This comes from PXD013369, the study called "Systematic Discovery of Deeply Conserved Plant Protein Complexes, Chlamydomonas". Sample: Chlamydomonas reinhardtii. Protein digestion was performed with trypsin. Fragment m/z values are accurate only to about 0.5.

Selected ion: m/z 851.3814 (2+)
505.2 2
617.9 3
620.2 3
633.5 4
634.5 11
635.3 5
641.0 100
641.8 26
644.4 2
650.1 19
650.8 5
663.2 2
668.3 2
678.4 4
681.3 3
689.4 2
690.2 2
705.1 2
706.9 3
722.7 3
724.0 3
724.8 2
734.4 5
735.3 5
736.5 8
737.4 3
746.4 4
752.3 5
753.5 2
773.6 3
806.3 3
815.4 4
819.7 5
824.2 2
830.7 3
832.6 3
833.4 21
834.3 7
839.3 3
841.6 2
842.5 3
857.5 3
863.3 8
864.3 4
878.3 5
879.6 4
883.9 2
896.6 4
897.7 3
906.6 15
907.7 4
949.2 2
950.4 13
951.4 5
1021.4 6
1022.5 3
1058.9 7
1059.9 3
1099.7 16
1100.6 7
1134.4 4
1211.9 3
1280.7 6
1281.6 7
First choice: GVTYM[+15.9949]LASGADDGC[+57.0215]IR
How sure: very high, 99%
Modified residues: oxidation on M5 and carbamidomethylation on C14 | Molecular formula: C69H112N20O26S2 | Share of listed intensity explained: 42% | Backbone bonds with an ion: 8 of 15 | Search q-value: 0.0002 | Precursor neutral mass: 1700.748 Da | Order not shown by the fragments: G1-Y4, A10-D11, G13-R16
Assigned peaks:
y4	505.2
y5	620.2
y12^2	641.0
b6-18	663.2
b6	681.3
b7-18	734.4
b7	752.3
b7+i	753.5
y7	806.3
y8	863.3
y8+i	864.3
b9-18	878.3
y9	950.4
y9+i	951.4
y10	1021.4
y10+i	1022.5
y11	1134.4
y12	1281.6